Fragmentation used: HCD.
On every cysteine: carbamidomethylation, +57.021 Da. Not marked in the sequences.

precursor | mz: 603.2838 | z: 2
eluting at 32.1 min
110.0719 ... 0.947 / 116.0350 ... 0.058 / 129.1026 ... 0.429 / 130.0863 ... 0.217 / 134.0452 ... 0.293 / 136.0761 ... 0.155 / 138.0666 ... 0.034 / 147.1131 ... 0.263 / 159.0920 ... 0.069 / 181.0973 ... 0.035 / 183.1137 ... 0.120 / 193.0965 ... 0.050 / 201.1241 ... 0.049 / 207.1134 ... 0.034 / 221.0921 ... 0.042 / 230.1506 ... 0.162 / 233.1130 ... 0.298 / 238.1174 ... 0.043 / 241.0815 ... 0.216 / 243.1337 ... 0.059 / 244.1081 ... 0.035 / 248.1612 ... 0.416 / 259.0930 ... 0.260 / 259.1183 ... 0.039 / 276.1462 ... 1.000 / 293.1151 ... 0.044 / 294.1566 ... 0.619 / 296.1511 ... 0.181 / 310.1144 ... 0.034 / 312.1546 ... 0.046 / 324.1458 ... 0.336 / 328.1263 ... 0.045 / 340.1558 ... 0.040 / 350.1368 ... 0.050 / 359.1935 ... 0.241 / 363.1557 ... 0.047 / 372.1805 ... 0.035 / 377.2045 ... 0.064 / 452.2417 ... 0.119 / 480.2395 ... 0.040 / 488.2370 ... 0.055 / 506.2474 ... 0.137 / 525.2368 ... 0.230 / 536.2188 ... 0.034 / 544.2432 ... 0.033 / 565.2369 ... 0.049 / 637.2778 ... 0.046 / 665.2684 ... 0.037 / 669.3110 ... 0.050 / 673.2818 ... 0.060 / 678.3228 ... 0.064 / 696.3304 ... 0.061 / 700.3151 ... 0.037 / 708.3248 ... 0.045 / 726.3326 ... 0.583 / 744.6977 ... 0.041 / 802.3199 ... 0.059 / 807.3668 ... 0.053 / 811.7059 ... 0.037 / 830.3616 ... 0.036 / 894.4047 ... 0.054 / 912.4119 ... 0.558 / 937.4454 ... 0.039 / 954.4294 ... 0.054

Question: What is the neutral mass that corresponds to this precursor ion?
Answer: 1204.553 Da, i.e. (m/z − 1.00728) × 2.

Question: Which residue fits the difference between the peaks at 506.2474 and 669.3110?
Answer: The residue mass of tyrosine (Y) is 163.0633, which matches the gap of 163.0636.

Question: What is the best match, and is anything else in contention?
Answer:
1. GVHWGYEETK [confident]

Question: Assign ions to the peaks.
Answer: {"y1+": 147.1131, "y2+": 248.1612, "y3+": 377.2045, "y4+": 506.2474, "y5+": 669.3110, "y6+": 726.3326, "y7+": 912.4119, "y8++": 525.2368, "b3+": 294.1566, "b4+": 480.2395, "y1-NH3+": 130.0863, "y2-H2O+": 230.1506, "y3-H2O+": 359.1935, "y4-H2O+": 488.2370, "y6-H2O+": 708.3248, "y7-H2O+": 894.4047, "b3-H2O+": 276.1462, "a2+": 129.1026, "a4+": 452.2417, "int. GY-CO": 193.0965, "int. GY": 221.0921, "int. EE-H2O": 241.0815, "int. WG": 244.1081, "int. EE": 259.0930, "int. YE": 293.1151, "int. HW-CO": 296.1511, "int. HW": 324.1458, "int. GYE": 350.1368, "int. WGYE": 536.2188, "imm H": 110.0719, "imm Y": 136.0761, "imm W": 159.0920}